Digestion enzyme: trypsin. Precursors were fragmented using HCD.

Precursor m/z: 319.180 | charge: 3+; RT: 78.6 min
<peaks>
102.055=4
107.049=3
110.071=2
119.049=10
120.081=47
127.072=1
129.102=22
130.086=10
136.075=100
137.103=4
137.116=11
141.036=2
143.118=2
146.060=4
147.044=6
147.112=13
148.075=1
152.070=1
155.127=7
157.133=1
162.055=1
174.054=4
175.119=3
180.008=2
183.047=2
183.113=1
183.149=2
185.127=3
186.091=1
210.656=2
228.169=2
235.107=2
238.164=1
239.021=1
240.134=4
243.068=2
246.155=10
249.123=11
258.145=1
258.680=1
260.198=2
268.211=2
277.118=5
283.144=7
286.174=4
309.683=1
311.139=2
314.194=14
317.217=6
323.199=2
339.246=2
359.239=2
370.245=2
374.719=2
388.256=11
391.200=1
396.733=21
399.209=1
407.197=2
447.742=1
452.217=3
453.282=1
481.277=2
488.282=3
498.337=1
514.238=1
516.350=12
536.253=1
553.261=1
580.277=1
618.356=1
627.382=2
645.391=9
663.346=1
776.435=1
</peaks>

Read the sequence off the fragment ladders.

The uncharged mass of the precursor at m/z 319.180 (3+) is 954.518 Da.

y ions, from the C-terminus, starting at water plus a proton (19.018):
y1 147.112: +128.094 = K
y2 260.198: +113.086 = L/I
y3 317.217: +57.019 = G
y4 388.256: +71.039 = A
y5 516.350: +128.094 = K
y6 645.391: +129.041 = E
Difference between MH+ and the last y ion: 310.13 = a gap, perhaps F + Y

These singly charged ions give only part of the sequence: [310.13 Da]EKAGLK. Any L could be I.

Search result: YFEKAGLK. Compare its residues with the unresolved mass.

- YF: calculated 310.132, observed 310.13
The whole peptide comes to 954.517 Da, against 954.518 measured.

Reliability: near certain
Peak identities:
147.112	y1 +K
260.198	y2 +L
317.217	y3 +G
388.256	y4 +A
516.350	y5 +K
258.680	y5(2+)
645.391	y6 +E
323.199	y6(2+)
396.733	y7(2+) +F
311.139	b2 +YF
129.102	y1-18
130.086	y1-17
370.245	y4-18
627.382	y6-18
314.194	y6-18(2+)
283.144	a2
240.134	EK-18 internal
249.123	FE-28 internal
258.145	EK internal
277.118	FE internal
102.055	imm(E)
120.081	imm(F)
136.075	imm(Y)